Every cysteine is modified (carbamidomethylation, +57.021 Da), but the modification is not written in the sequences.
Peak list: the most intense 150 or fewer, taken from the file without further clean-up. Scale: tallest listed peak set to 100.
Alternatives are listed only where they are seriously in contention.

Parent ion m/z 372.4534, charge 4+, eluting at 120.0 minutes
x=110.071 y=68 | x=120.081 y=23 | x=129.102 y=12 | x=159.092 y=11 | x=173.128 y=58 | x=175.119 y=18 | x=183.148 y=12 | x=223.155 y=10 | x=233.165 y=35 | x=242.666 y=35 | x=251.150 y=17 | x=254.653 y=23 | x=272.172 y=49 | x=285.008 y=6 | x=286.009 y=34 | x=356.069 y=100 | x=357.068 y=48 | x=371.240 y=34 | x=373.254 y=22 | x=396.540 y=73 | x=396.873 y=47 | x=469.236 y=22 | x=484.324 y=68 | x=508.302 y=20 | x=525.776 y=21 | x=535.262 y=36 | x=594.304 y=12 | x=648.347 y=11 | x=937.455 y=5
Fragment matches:
imm(H) 110.071
imm(W) 159.092
a_2 173.128
y_1 175.119
int HL-CO 223.155
int HL 251.150
y_4++ 254.653
y_2 272.172
y_10+++ 396.540
y_10+++ iso1 396.873
y_8++ 469.236
y_4 508.302
y_9++ 525.776
y_10++ 594.304
y_8 937.455
Candidate: VTVHLGEGWHVPR 0.99
Modifications: none | Chemical formula: C68H103N21O17 | Precursor error: +0.3 ppm | Protein: Ribosomal RNA large subunit methyltransferase J (rlmJ, Q88D82) | Protein's organism: Pseudomonas putida | Precursor neutral mass: 1485.784 Da | Residues the ladder does not order: V1-V3, G6-W9, H10-V11

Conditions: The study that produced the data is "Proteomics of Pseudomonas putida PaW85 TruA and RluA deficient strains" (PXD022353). This sample is of Pseudomonas putida KT2440 origin. Recorded for this sample: strain: PaW85 (KT2440 isogenic); material: whole cells; genotype: truA deletion; medium: M9 glucose + casamino acids; time: mid-log phase. For digestion, trypsin was used. Instrument used: LTQ Orbitrap XL.